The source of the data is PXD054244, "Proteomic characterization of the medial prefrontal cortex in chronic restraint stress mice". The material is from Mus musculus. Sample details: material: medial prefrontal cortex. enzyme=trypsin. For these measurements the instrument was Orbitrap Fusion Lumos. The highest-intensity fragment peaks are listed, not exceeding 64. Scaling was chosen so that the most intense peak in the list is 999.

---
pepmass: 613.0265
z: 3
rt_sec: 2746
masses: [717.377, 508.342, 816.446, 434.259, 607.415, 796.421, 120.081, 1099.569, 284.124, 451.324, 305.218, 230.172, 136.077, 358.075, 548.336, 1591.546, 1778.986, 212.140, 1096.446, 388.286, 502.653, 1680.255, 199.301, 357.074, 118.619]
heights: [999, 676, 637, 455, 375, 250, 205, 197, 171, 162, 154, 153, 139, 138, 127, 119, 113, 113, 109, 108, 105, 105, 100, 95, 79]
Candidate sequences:
* (tmtpro)-EPGEVVDSLVGK(tmtpro) | 0.99
Mods: a TMTpro tag on the N-terminus and a TMTpro tag on K12
Formula: C69[13C]14H139N15[15N]4O26
Monoisotopic mass: 1836.0490 Da
Bonds covered: 6 of 11
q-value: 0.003
Neutral mass: 1836.058 Da
Order not shown by the fragments: P2-E4, V6-L9
Interpreted peaks: 284.124 [internal PGE], 305.218 [intact tag], 434.259 [b1], 451.324 [y1], 508.342 [y2], 607.415 [y3], 717.377 [b4], 816.446 [b5], 1099.569 [b8-H2O]